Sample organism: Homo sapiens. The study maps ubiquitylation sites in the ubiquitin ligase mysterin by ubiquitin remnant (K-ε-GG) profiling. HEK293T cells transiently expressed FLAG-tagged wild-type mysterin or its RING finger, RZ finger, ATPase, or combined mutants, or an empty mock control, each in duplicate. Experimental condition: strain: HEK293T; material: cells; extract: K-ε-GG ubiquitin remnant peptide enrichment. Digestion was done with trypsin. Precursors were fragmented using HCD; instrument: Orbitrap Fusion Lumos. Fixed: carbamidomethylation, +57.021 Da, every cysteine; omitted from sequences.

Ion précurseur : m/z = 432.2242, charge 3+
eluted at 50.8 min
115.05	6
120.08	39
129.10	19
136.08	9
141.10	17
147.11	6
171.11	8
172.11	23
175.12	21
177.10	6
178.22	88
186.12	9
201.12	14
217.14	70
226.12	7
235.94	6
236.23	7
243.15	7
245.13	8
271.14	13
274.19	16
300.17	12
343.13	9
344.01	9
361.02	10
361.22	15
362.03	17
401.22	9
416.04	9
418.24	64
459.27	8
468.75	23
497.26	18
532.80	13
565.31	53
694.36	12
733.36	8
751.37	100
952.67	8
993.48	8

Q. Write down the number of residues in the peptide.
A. Number of residues: 11.

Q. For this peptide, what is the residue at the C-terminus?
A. Arginine, R.

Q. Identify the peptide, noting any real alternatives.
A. MLGK(gg)GEFGSVR [0.99]

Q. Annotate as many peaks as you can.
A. y7 at 751.37, a2 at 217.14, y4 at 418.24, y5 at 565.31, Imm-F at 120.08, y1 at 175.12, y8^2 at 497.26, y2 at 274.19, y3 at 361.22, y6 at 694.36, y4-17 at 401.22, y7-18 at 733.36, internal-LG at 171.11, b2 at 245.13

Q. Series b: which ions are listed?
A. b2.

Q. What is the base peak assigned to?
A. Identity of m/z 751.37: y7 - the last 7 residues (GEFGSVR), charge 1+.

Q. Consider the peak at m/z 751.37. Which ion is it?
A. The annotation at m/z 751.37 is y7, which stands for the last 7 residues (GEFGSVR), charge 1+.

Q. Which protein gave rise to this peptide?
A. Tyrosine-protein kinase receptor TYRO3 (TYRO3, Q06418), residues 523 to 533.